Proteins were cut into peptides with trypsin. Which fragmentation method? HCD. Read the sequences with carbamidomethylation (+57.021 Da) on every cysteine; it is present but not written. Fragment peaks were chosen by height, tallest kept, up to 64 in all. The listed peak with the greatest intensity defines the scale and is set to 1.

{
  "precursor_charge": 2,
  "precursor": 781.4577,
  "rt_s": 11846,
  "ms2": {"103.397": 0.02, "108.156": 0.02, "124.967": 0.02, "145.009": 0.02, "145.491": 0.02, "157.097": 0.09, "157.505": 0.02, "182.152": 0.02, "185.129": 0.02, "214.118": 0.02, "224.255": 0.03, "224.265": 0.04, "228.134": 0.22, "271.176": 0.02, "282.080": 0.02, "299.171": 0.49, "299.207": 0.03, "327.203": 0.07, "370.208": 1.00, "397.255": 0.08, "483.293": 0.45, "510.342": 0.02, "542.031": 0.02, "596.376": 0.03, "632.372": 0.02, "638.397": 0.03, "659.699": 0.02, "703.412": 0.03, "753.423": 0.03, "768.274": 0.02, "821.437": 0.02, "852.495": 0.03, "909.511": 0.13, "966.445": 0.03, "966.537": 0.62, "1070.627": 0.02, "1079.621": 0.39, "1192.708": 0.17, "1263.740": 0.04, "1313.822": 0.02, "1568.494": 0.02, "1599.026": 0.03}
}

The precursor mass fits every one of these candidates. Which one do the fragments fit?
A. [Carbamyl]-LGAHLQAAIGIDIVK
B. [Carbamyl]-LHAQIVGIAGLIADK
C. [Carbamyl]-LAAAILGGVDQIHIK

C fits best. Count the b and y ions that match: 3 for A, 2 for B and 18 for C.

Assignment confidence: 99%
What each peak is: b_4 (370.21), y_9 (966.54), b_3 (299.17), b_5 (483.29), y_10 (1079.62), b_2 (228.13), y_11 (1192.71), y_8 (909.51), b_1 (157.10), y_3 (397.26), int(AAAI) (327.20), y_12 (1263.74), b_6 (596.38), y_6 (753.42), y_14++ (703.41), y_7 (852.50), y_5 (638.40), y_4 (510.34), int(AAA) (214.12), a_3 (271.18), y_12++ (632.37), int(AI) (185.13)